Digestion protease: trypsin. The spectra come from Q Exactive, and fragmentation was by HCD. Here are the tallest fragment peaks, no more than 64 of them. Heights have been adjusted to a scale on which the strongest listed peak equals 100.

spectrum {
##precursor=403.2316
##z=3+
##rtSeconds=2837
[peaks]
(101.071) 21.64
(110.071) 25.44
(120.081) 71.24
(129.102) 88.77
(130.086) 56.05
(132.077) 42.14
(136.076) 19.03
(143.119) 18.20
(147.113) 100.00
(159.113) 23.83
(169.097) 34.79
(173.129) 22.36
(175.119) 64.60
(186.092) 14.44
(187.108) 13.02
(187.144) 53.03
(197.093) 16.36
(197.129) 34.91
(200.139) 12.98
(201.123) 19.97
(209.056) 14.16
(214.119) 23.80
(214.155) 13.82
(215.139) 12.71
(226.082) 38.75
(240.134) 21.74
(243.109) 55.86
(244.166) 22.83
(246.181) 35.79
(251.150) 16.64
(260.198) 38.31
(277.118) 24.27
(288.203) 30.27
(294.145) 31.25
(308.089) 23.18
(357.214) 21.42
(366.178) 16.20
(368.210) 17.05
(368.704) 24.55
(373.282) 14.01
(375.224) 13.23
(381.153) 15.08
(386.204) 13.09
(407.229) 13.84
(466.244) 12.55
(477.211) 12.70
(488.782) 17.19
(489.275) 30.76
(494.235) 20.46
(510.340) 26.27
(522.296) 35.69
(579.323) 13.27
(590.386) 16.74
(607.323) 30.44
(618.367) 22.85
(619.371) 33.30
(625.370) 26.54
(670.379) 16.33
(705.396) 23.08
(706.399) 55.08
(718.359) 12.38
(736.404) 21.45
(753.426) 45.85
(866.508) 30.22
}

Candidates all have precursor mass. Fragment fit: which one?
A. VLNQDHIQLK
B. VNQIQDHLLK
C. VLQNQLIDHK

Best fit: B

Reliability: 0.99
Peaks accounted for: imm. Q (101.071), imm. H (110.071), y1-H2O (129.102), y1-NH3 (130.086), y1 (147.113), y3 2+ (187.144), b2-NH3 (197.093), b2 (214.119), y2 (260.198), internal-DHL (366.178), y6-H2O 2+ (368.210), y6-NH3 2+ (368.704), y3 (373.282), internal-QDH (381.153), y8-H2O 2+ (488.782), y8-NH3 2+ (489.275), internal-IQDH (494.235), y4 (510.340), y5 (625.370), y6-NH3 (736.404), y6 (753.426), y7 (866.508)